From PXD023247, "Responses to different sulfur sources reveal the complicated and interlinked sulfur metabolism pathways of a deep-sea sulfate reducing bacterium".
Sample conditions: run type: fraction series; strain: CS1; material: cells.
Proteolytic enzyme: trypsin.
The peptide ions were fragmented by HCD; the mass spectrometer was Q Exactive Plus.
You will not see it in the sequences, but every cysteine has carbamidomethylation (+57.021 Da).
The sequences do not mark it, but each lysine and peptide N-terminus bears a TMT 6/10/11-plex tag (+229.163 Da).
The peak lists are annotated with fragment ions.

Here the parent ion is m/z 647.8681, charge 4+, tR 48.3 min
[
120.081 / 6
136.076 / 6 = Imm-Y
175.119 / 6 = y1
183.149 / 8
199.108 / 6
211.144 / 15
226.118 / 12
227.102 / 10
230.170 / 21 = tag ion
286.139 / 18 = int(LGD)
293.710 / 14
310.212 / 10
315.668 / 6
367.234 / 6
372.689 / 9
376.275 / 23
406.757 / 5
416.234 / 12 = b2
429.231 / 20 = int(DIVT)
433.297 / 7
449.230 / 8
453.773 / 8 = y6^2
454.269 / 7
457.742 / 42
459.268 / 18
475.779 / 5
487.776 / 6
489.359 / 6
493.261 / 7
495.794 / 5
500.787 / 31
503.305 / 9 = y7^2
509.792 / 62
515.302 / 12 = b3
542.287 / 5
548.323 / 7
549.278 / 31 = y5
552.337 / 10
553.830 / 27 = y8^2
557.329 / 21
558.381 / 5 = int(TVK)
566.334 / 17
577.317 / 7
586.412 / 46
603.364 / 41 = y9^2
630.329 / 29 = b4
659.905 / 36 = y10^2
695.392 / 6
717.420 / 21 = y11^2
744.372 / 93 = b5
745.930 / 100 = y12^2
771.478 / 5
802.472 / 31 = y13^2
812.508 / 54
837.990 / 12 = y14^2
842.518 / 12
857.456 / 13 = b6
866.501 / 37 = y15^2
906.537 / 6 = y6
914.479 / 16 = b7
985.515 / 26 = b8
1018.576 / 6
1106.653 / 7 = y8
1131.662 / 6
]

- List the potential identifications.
  * ADVDNLGALGDIVTVKPGYGR [99%]

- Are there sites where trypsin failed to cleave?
  None.